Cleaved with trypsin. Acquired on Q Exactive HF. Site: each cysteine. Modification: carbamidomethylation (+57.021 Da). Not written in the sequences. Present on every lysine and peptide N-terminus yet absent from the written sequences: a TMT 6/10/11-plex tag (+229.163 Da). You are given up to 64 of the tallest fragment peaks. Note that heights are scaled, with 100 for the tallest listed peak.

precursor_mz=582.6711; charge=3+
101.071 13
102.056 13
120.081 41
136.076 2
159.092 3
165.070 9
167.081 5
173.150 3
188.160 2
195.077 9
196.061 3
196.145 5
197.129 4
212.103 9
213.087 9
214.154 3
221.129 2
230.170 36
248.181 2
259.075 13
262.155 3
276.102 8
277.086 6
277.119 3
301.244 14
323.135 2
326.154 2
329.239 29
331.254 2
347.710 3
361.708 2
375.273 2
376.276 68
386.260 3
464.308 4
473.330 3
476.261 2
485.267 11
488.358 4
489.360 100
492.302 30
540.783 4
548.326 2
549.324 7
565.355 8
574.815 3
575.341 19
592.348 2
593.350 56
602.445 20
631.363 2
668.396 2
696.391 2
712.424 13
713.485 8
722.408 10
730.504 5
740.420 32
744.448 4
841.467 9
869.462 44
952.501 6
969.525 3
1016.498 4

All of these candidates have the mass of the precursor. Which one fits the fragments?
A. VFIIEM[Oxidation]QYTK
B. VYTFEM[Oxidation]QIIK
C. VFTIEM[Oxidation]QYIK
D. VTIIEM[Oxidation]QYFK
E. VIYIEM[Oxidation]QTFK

Answer: B

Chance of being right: 0.99
Peak identities:
376.276: y1
489.360: y2
602.445: y3
730.504: y4
329.239: b1
492.302: b2
593.350: b3
740.420: b4
869.462: b5
1016.498: b6
575.341: b3-H2O
722.408: b4-H2O
952.501: b6-CH4SO
301.244: a1
464.308: a2
565.355: a3
712.424: a4
841.467: a5
259.075: internal EM[Oxidation]-H2O
276.102: internal M[Oxidation]Q
277.086: internal EM[Oxidation]
277.119: internal FE
101.071: Q immonium
102.056: E immonium
120.081: F immonium
136.076: Y immonium
230.170: whole tag